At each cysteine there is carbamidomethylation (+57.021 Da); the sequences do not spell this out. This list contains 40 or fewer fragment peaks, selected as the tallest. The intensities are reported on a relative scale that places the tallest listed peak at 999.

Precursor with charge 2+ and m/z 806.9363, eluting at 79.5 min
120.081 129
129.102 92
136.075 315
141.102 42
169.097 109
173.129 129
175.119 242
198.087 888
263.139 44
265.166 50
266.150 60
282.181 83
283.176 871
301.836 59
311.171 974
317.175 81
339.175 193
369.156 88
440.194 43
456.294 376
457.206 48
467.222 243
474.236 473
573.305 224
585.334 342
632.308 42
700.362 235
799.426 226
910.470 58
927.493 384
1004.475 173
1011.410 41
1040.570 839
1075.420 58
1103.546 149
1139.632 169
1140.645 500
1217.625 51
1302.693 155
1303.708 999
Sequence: [Delta:H(2)C(2)]-NGIYVIQVDEPALR
Chance of being right: 85%
Error: -2.5 ppm; Share of listed intensity explained: 69%; From protein: 5-methyltetrahydropteroyltriglutamate--homocysteine S-methyltransferase (SMACR_05345, A0A8S8ZWH3); Taxon: Sordaria macrospora; Observed mass: 1611.858 Da; Order taken from the database: N1-G2, P11-L13
Assigned peaks:
| m/z | ion |
|---|---|
| 311.17 | b3 |
| 198.09 | b2 |
| 283.18 | a3 |
| 1040.57 | y9 |
| 474.24 | b4 |
| 927.49 | y8 |
| 456.29 | y4 |
| 585.33 | y5 |
| 136.08 | immonium Y |
| 175.12 | y1 |
| 700.36 | y6 |
| 799.43 | y7 |
| 573.31 | b5 |
| 1139.63 | y10 |
| 1302.69 | y11 |
| 169.10 | internal PA |
| 282.18 | internal PAL |
| 910.47 | y8-NH3 |
| 457.21 | b4-NH3 |
| 263.14 | internal YV |
| 141.10 | internal PA-CO |

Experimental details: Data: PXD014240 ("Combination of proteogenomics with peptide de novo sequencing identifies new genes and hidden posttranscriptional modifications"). Sample species: Sordaria macrospora. Proteins were digested with trypsin.